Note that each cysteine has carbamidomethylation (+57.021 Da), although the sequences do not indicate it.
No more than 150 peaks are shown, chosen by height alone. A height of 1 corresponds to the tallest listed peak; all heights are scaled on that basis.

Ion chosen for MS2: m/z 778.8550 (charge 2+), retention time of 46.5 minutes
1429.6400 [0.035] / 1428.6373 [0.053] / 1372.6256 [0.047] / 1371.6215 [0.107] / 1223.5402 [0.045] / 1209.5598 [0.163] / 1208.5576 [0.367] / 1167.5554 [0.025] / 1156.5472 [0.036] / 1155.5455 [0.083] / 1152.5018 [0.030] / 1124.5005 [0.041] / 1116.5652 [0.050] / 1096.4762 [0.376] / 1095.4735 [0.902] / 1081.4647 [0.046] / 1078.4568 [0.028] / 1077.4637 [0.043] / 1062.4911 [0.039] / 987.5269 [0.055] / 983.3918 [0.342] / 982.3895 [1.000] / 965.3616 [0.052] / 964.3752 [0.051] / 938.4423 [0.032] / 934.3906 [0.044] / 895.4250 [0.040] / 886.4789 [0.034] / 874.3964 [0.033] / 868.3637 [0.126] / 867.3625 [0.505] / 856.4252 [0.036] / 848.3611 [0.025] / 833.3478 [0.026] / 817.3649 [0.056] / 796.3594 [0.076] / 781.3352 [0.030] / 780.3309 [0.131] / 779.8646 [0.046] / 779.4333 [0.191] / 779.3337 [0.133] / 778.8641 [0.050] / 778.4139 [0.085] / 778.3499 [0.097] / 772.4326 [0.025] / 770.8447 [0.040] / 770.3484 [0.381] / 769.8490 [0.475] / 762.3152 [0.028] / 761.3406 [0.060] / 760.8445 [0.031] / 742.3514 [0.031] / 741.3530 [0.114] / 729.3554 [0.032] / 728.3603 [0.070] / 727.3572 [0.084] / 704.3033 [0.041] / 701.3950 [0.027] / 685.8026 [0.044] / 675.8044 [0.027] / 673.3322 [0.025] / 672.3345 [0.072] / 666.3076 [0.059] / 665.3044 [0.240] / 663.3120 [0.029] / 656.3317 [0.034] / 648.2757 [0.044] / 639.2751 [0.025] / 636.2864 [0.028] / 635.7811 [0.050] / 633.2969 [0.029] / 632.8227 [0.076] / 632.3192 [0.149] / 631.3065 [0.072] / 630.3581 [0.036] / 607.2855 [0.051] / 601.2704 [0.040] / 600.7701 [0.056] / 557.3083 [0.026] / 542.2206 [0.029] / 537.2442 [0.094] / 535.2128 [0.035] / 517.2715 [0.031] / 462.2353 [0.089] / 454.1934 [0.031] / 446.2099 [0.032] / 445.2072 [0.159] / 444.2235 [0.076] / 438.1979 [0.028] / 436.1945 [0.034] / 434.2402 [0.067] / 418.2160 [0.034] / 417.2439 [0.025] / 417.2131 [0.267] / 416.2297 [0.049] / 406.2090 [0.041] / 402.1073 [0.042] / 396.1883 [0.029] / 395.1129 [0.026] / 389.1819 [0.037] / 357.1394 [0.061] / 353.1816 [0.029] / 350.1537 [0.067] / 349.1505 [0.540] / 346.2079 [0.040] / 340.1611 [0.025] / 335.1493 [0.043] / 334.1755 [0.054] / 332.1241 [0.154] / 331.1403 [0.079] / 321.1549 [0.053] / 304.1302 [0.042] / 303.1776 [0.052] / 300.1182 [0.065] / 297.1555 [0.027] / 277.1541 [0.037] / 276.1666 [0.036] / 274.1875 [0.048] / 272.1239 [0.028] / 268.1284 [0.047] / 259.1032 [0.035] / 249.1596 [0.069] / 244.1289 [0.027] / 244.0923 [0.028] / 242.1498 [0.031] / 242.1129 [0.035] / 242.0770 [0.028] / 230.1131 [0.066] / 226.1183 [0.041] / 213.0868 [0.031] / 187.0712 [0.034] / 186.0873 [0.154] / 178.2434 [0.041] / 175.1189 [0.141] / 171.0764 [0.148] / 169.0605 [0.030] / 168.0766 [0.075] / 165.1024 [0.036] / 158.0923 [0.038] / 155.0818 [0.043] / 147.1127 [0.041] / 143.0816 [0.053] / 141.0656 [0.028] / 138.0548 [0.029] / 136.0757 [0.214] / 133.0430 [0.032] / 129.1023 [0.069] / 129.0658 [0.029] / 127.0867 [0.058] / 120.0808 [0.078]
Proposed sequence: QGYILN(deam)SDQTTCR (high)
PTMs: deamidation on N6; Chemical formula: C63H101N19O25S; Mass error: +1.1 ppm; Share of listed intensity explained: 62%; Organism: Homo sapiens; Residues whose order the peaks leave open: S7-D8
Fragment assignments: 982.39 y_8, 1095.47 y_9, 349.15 b_3, 867.36 y_7, 769.85 precursor-H2O²⁺, 770.35 precursor-H2O²⁺ iso1, 1096.48 y_9 iso1, 1208.56 y_10, 983.39 y_8 iso1, 665.30 y_5, 136.08 Y immonium, 1209.56 y_10 iso1, 445.21 b_4-NH3, 332.12 b_3-NH3, 186.09 b_2, 175.12 y_1, 868.36 y_7 iso1, 1371.62 y_11, 537.24 y_4, 462.24 b_4, 331.14 b_3-H2O, 444.22 b_4-H2O, 168.08 b_2-H2O, 672.33 b_6-H2O, 249.16 int YI-CO, 434.24 a_4, 350.15 b_3 iso1, 230.11 int QT, 666.31 y_5 iso1, 334.18 int GYI, 321.15 a_3, 1428.64 y_12, 965.36 y_8-NH3, 964.38 y_8-H2O, 1372.63 y_11 iso1, 648.28 y_5-NH3, 335.15 y_2, 1077.46 y_9-H2O, 770.84 precursor-H2O²⁺ iso2, 158.09 a_2, 277.15 int YI, 1429.64 y_12 iso1, 436.19 y_3, 874.40 b_8-H2O, 133.04 C(cam) immonium, 446.21 b_4-NH3 iso1, 169.06 b_2-NH3, 762.32 y_6-H2O, 244.09 int DQ, 557.31 b_5-H2O, 673.33 b_6-H2O iso1

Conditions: The material is from Homo sapiens. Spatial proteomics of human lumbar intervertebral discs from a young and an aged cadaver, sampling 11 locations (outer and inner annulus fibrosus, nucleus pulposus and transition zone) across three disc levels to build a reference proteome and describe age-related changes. Experimental condition: material: intervertebral disc; extract: 4M guanidine hydrochloride extract, tryptic peptides; fraction: high pH reversed-phase fraction 2. The protein sample was treated with trypsin for digestion. MS2 spectra: HCD, acquired on Orbitrap Fusion Lumos.